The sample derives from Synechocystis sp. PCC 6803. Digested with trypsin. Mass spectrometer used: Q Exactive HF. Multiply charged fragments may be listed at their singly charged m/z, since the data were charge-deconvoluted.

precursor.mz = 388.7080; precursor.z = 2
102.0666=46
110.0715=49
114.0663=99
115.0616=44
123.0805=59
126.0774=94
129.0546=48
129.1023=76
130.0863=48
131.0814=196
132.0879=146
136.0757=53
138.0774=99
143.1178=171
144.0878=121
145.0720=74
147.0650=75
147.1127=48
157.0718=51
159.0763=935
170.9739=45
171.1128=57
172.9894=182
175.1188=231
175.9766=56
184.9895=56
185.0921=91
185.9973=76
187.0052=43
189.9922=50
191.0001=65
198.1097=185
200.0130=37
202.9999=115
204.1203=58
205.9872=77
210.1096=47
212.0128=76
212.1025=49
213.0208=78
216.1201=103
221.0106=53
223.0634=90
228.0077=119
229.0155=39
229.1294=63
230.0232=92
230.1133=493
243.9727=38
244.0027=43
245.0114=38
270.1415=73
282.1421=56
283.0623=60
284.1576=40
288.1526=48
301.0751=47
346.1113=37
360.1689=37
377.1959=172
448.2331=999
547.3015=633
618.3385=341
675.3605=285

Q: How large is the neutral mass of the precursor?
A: Subtract 1.00728 from the m/z and multiply the result by 2: 775.401 Da.

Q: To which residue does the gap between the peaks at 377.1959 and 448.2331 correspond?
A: The residue matching the gap of 71.0372 is alanine (A), residue mass 71.0371.

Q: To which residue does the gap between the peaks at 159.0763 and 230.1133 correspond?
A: The gap equals 71.0370 and corresponds to alanine (A), which has a residue mass of 71.0371.

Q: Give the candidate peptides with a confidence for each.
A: TGAVAMAR
Reliability: 99%

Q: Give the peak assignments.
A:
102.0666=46 unknown
110.0715=49 unknown
114.0663=99 unknown
115.0616=44 unknown
123.0805=59 unknown
126.0774=94 unknown
129.0546=48 unknown
129.1023=76 unknown
130.0863=48 unknown
131.0814=196 a2+
132.0879=146 unknown
136.0757=53 unknown
138.0774=99 unknown
143.1178=171 int AV-CO
144.0878=121 unknown
145.0720=74 unknown
147.0650=75 unknown
147.1127=48 unknown
157.0718=51 unknown
159.0763=935 b2+
170.9739=45 unknown
171.1128=57 int AV
172.9894=182 unknown
175.1188=231 y1+
175.9766=56 unknown
184.9895=56 unknown
185.0921=91 unknown
185.9973=76 unknown
187.0052=43 unknown
189.9922=50 unknown
191.0001=65 unknown
198.1097=185 unknown
200.0130=37 unknown
202.9999=115 unknown
204.1203=58 unknown
205.9872=77 unknown
210.1096=47 unknown
212.0128=76 unknown
212.1025=49 b3-H2O+
213.0208=78 unknown
216.1201=103 unknown
221.0106=53 unknown
223.0634=90 unknown
228.0077=119 unknown
229.0155=39 unknown
229.1294=63 y2-NH3+
230.0232=92 unknown
230.1133=493 b3+
243.9727=38 unknown
244.0027=43 unknown
245.0114=38 unknown
270.1415=73 unknown
282.1421=56 unknown
283.0623=60 unknown
284.1576=40 unknown
288.1526=48 unknown
301.0751=47 unknown
346.1113=37 unknown
360.1689=37 y3-NH3+
377.1959=172 y3+
448.2331=999 y4+
547.3015=633 y5+
618.3385=341 y6+
675.3605=285 y7+

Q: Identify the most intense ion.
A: m/z 448.2331 is y4+: the last 4 residues (AMAR), charge 1+.